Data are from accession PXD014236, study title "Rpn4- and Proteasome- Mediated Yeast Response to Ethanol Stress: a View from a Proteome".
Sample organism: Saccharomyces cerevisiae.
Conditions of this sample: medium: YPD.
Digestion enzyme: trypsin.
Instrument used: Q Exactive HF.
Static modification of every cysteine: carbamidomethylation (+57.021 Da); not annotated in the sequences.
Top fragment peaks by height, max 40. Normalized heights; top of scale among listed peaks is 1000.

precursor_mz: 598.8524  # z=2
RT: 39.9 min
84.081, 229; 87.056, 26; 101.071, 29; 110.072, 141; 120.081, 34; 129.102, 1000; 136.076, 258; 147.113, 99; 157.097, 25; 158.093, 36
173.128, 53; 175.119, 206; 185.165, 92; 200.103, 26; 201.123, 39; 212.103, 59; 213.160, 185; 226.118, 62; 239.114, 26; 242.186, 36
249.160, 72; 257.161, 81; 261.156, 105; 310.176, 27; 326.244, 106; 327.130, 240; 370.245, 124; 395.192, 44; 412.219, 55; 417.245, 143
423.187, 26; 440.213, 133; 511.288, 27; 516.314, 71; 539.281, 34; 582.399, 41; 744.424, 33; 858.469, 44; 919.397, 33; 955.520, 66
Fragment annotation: imm. K-NH3 at 84.081, imm. N at 87.056, y1-H2O at 129.102, y1 at 147.113, b2 at 242.186, y2 at 261.156, y4 at 417.245, y5 at 516.314, y7 at 744.424, y8 at 858.469, y9 at 955.520
Peptide: LKPNDLVGVNK (fairly high)
Modifications: none | Matched intensity: 44% | Backbone bonds with an ion: 7 of 10 | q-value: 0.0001 | Protein: 26S proteasome regulatory subunit 6A (RPT5, P33297)